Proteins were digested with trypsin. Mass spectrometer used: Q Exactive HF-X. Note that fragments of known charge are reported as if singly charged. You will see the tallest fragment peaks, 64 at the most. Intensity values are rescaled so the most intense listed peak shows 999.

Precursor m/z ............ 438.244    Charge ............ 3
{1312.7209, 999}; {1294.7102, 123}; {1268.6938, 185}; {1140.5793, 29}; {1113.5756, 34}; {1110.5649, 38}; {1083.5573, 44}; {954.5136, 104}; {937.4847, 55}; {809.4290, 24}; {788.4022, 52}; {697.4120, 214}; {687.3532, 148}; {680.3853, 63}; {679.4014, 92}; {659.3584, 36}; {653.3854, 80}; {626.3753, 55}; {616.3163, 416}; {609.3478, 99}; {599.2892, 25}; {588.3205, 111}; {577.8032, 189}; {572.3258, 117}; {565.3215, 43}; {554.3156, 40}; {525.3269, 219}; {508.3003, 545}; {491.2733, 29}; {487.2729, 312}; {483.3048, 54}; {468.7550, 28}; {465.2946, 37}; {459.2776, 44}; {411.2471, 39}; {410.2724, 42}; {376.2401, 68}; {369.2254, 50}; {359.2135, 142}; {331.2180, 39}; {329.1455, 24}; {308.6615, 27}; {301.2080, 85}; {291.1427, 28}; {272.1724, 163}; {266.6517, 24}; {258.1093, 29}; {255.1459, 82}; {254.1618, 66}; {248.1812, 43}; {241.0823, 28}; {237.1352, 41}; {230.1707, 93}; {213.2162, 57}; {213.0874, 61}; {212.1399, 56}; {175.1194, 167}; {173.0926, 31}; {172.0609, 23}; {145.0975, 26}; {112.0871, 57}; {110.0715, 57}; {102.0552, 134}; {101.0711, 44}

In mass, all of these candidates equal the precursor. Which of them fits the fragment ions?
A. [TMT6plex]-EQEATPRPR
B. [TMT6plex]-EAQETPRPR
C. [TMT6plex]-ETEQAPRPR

A.

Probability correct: 99%
Marked peaks: y1 = 175.1194; y2 = 272.1724; y4 = 525.3269; y5 = 626.3753; y6 = 697.4120; y8 = 954.5136; b1 = 359.2135; b2 = 487.2729; b3 = 616.3163; b4 = 687.3532; b5 = 788.4022; y2-H2O = 254.1618; y2-NH3 = 255.1459; y3-NH3 = 411.2471; y4-NH3 = 508.3003; y5-NH3 = 609.3478; y6-H2O = 679.4014; y6-NH3 = 680.3853; y7-NH3 = 809.4290; y8-NH3 = 937.4847; y8-H2O++ = 468.7550; b3-NH3 = 599.2892; a1 = 331.2180; a2 = 459.2776; a3 = 588.3205; a4 = 659.3584; prec = 1312.7209; int AT-CO = 145.0975; int AT = 173.0926; int QE = 258.1093; int QEA = 329.1455; imm(Q) = 101.0711; imm(E) = 102.0552; imm(R-NH3) = 112.0871; whole tag = 230.1707